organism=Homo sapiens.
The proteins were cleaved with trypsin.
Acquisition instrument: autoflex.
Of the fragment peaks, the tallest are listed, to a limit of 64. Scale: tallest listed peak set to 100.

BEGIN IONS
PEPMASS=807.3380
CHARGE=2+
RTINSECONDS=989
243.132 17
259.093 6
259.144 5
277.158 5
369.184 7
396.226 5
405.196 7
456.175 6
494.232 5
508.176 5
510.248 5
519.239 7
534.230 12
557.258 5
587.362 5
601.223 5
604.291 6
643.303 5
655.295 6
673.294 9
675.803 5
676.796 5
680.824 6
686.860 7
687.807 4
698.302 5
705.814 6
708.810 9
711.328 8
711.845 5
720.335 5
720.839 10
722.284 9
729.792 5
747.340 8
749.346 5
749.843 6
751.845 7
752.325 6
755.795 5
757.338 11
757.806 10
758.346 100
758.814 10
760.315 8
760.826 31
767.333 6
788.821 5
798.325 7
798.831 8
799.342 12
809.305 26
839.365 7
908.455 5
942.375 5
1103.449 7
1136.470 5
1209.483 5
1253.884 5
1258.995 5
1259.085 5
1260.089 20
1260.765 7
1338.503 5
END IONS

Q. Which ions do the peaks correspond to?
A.
758.346 precursor-H3PO4^2+
534.230 y4
757.338 b7
757.806 y12^2+
673.294 y11-H3PO4^2+
722.284 y11^2+
708.810 y12-H3PO4^2+
798.831 precursor-NH3^2+
1103.449 y9-H3PO4
405.196 y3
798.325 precursor-H2O^2+
1338.503 b11
601.223 y9^2+
1209.483 b10
510.248 b5-NH3

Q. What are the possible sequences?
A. VALENDDRS[Phospho]EEEK
Reliability: 99%
Next best: none in contention